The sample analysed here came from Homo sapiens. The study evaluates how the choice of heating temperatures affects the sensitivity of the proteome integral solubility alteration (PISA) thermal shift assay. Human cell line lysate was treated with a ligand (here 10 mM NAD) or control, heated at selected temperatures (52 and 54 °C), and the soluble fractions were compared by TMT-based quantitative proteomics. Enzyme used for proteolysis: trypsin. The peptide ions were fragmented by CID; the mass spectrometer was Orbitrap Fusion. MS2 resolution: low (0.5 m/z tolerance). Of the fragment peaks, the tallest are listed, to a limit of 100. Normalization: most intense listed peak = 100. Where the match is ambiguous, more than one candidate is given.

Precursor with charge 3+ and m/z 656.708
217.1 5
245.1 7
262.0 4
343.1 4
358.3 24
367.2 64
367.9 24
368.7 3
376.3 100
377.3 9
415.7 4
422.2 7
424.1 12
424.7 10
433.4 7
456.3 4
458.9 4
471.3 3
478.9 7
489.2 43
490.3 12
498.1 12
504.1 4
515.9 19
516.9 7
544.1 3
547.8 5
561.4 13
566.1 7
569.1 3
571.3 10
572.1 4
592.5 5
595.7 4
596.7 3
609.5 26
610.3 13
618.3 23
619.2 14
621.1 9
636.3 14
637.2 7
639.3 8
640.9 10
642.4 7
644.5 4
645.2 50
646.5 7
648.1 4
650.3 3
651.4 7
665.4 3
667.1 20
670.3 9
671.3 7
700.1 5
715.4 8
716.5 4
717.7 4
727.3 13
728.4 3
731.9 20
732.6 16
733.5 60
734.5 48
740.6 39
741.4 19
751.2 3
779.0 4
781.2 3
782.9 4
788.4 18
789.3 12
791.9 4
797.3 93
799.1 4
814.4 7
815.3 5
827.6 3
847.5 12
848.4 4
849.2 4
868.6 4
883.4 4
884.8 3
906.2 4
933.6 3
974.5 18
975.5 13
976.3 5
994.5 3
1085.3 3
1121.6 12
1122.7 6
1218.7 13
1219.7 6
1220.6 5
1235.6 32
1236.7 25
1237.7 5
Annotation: 343.1 = b(1), 358.3 = y(1)-H2O, 367.2 = y(4)^2+, 376.3 = y(1), 377.3 = y(1) iso1, 456.3 = b(2), 489.2 = y(2), 490.3 = y(2) iso1, 498.1 = y(6)^2+, 561.4 = b(8)^2+, 571.3 = b(3), 572.1 = b(3) iso1, 609.5 = b(9)-H2O^2+, 618.3 = b(9)^2+ or y(3)-H2O, 636.3 = y(3), 637.2 = y(3) iso1, 640.9 = y(9)-H2O^2+, 667.1 = b(10)^2+, 670.3 = b(4), 715.4 = y(4)-H2O, 727.3 = b(5), 728.4 = b(5) iso1, 733.5 = y(4), 740.6 = b(11)^2+, 797.3 = b(12)^2+, 814.4 = b(6), 847.5 = y(5), 848.4 = y(5) iso1, 974.5 = b(7), 975.5 = b(7) iso1, 994.5 = y(6), 1121.6 = b(8), 1122.7 = b(8) iso1, 1235.6 = b(9), 1236.7 = b(9) iso1
Top candidate: [TMT6plex]-LLDVGSC[Carbamidomethyl]FNPFLK[TMT6plex]
Estimated probability: 99%
Alternatives: none close
Modified residues: a TMT 6/10/11-plex tag on the N-terminus, carbamidomethylation on C7 and a TMT 6/10/11-plex tag on K13
Elemental formula: C86[13C]8H148N18[15N]2O23S
Calculated mass: 1967.0956 Da
Intensity explained: 59%
Protein: S-adenosylmethionine sensor upstream of mTORC1 (SAMTOR, Q1RMZ1)
Observed mass: 1967.102 Da
Order taken from the database: none